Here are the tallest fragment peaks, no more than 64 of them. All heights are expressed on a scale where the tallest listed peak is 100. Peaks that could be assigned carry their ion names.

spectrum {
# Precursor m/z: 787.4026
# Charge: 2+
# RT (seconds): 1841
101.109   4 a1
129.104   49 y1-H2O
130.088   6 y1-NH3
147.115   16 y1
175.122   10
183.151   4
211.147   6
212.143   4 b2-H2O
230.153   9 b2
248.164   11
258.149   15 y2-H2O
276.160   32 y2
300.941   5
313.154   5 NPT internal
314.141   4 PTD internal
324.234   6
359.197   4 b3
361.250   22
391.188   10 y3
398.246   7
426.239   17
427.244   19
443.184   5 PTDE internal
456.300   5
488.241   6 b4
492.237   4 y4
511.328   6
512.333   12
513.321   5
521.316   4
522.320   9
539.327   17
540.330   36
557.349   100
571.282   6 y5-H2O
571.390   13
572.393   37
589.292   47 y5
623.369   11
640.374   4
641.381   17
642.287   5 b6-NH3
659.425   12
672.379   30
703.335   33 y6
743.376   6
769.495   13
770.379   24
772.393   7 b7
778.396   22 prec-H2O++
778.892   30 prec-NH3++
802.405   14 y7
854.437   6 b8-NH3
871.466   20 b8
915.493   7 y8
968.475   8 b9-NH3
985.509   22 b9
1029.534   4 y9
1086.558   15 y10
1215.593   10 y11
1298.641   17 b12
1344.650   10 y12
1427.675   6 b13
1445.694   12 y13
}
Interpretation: KTEEGNLVNPTDEK
Probability: 99%
Monoisotopic mass: 1572.7631 Da | Explained intensity: 50% | Bonds covered: 13 of 13 | Source protein: Peptide chain release factor 3 (prfC, A0A1D2K1X5) | Position in protein: 281-294 | Protein's organism: Brochothrix thermosphacta | Order taken from the database: none

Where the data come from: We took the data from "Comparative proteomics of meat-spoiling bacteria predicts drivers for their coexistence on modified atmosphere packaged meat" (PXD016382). Recorded for this sample: material: bacterial cells; medium: meat simulation medium; time: exponential growth phase. Enzymatic digestion was performed using trypsin. MS2 spectra: HCD, acquired on Q Exactive HF-X.